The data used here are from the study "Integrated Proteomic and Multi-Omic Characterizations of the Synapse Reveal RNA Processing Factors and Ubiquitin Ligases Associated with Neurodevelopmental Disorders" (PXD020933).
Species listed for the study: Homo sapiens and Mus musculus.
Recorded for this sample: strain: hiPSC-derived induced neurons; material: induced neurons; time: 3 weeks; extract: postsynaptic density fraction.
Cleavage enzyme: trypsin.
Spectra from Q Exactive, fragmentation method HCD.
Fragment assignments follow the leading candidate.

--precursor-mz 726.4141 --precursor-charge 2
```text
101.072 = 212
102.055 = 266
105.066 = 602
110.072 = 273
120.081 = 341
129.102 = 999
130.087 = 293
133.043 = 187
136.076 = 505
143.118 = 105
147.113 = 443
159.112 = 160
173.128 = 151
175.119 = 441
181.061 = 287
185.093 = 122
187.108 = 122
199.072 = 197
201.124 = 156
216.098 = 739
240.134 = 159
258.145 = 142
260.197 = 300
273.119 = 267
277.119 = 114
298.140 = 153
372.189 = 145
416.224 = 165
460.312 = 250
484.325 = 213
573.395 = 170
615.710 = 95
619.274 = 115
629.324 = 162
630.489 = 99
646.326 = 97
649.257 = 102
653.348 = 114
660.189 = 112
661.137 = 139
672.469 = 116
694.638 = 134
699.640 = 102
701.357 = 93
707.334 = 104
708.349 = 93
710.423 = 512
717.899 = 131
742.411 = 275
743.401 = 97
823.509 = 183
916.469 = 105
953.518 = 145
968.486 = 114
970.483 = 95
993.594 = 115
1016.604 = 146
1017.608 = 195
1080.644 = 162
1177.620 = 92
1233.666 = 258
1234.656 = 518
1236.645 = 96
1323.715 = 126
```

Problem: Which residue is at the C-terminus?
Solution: Residue: arginine (R).

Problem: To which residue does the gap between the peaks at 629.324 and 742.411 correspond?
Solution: A difference of 113.087 is observed; it matches leucine or isoleucine (L/I), residue mass 113.084.

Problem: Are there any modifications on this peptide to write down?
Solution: Modifications to report: none.

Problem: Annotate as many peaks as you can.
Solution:
175.12,y1
484.33,y4
710.42,y6
823.51,y7
993.59,y9
1080.64,y10
1323.72,y13
372.19,b4
629.32,b7
742.41,b8
240.13,b3-NH3
717.90,prec-NH3++
102.06,immonium E

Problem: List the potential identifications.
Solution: KGADSGLLPEPVIR (firm)
Apparently also in the isolation window: SQGC(cam)SEQVLTVLK, 2+, precursor 724.88. Ions: y1 147.11, b2 216.10, y2 260.20, b3 273.12, y4 460.31, y5 573.40, y6 672.47, y9 1016.60